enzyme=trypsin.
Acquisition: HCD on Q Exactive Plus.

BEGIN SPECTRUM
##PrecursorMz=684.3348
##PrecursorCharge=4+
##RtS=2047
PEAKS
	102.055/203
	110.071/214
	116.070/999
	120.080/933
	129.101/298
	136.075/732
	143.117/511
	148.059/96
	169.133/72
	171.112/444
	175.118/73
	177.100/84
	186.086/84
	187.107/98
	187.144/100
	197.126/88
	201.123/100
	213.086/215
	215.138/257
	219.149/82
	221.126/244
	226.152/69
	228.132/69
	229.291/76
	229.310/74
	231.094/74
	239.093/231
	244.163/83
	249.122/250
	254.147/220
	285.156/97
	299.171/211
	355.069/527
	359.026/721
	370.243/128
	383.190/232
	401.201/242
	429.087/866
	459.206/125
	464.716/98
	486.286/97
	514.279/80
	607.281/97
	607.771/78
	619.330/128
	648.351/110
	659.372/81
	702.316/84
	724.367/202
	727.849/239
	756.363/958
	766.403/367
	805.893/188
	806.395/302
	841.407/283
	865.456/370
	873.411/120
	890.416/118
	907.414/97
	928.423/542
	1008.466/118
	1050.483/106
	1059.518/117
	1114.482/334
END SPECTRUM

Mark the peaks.
y1 (175.118), y3 (459.206), y7 (928.423), y7^2+ (464.716), y9 (1114.482), y10^2+ (607.281), y13^2+ (727.849), y14^2+ (756.363), y15^2+ (805.893), y16^2+ (841.407), b2 (171.112), b4 (401.201), b5 (514.279), b9 (890.416), y9-CH4SO (1050.483), b3-H2O (254.147), b4-H2O (383.190), a2 (143.117), a3 (244.163), a5 (486.286), int(LT-CO) (187.144), int(LT-H2O) (197.126), int(TE-H2O) (213.086), int(LT) (215.138), int(PK) (226.152), int(AVG) (228.132), int(TE) (231.094), int(AVGG) (285.156), int(GGLA) (299.171), imm. E (102.055), imm. H (110.071), imm. F (120.080), imm. Y (136.075), y15^2+ M+1 (806.395)

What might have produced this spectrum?
1. GLTEIGFDGYAVGGLAVGEPKEDM(+15.99)HR [firm]

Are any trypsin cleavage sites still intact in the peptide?
Cleavage did not occur after K21; the total is 1.

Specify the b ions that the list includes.
b2, b4, b5 and b9.